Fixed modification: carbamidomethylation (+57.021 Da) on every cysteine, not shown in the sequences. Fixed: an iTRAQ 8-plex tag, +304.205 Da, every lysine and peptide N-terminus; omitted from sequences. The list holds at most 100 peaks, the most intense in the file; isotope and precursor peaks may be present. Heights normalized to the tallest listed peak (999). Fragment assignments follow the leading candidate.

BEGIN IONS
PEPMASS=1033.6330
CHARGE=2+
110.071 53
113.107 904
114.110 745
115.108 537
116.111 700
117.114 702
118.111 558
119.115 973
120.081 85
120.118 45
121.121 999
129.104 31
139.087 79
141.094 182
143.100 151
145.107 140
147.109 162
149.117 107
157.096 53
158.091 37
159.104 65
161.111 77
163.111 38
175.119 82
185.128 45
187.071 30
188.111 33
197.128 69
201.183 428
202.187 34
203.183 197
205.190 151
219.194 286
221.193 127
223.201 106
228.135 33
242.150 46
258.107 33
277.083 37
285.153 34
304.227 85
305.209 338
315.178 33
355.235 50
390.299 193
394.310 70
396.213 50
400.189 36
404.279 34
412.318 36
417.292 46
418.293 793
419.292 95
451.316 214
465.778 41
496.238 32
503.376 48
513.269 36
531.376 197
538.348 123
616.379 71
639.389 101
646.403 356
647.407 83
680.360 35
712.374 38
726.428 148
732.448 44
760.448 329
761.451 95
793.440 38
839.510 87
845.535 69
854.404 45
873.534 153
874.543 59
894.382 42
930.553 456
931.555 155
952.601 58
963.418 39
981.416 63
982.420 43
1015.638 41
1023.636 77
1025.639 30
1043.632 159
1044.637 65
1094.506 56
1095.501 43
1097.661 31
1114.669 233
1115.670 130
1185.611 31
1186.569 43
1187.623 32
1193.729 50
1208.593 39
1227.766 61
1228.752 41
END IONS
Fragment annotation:
reporter ion 113.107
reporter ion 114.110
reporter ion 115.108
reporter ion 116.111
reporter ion 117.114
reporter ion 118.111
reporter ion 119.115
reporter ion 120.118
reporter ion 121.121
internal-IA 185.128
internal-NL 228.135
internal-GIA 242.150
internal-NLG 285.153
whole tag 305.209
internal-LGIA 355.235
a1+ 390.299
b1+ 418.293
y1+ 451.316
a2+ 503.376
b2+ 531.376
y2+ 538.348
y3+ 639.389
b3+ 646.403
b3+ iso1 647.407
y4+ 726.428
a4+ 732.448
b4+ 760.448
b4+ iso1 761.451
y5+ 839.510
a5+ 845.535
b5+ 873.534
b5+ iso1 874.543
b6+ 930.553
b6+ iso1 931.555
y6+ 952.601
a7+ 1015.638
y7+ 1023.636
b7-H2O+ 1025.639
b7+ 1043.632
b7+ iso1 1044.637
b8-NH3+ 1097.661
b8+ 1114.669
b8+ iso1 1115.670
y9+ 1193.729
b9+ 1227.766
First choice: ILDNLGIAIISTSK
Confidence: firm, 99%
Modified residues: only the fixed ones
Precursor mass error: -4.5 ppm
Matched intensity: 73%
Bonds covered: 13 of 13
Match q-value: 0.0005
Residues whose order the peaks leave open: none

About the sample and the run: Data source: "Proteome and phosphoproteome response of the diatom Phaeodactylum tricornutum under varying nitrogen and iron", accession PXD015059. Organism of origin: Phaeodactylum tricornutum. Recorded for this sample: material: cells. Digestion: trypsin. Mass spectrometer used: LTQ Orbitrap Velos.